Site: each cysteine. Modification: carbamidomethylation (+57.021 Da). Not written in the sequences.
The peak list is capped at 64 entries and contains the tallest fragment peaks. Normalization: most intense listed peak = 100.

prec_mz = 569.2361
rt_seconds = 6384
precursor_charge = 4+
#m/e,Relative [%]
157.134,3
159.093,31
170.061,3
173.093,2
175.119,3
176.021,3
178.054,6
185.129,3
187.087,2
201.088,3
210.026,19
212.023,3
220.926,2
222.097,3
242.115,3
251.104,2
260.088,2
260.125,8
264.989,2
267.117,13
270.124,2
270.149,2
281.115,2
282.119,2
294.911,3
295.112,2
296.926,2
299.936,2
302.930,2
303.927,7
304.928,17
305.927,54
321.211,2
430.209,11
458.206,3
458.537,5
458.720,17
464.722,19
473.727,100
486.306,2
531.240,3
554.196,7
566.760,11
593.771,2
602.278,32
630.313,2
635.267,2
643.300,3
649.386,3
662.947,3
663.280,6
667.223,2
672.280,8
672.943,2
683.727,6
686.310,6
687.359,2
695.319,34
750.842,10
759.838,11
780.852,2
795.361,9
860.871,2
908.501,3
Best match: MYDGSMAEWAADPARPVQPGS plus a calcium ion in place of two protons (+37.947 Da), site not determined
Conf.: 0.90
Annotation: 159.093 -> W immonium | 242.115 -> y3-H2O+ | 260.088 -> internal-DGS | 260.125 -> y3+ | 267.117 -> a2+ | 295.112 -> b2+ | 458.206 -> internal-AEWA | 531.240 -> y10++ | 554.196 -> b5+ | 566.760 -> y11++ | 593.771 -> y12-NH3++ | 602.278 -> y12++ | 649.386 -> internal-PARPVQ | 667.223 -> b6-H2O+ | 686.310 -> y13-H2O++ | 695.319 -> y13++ | 750.842 -> y14-H2O++ | 759.838 -> y14++ | 795.361 -> y15++ | 860.871 -> y16++ | 908.501 -> y9+

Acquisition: Digest: trypsin. The instrument was Q Exactive.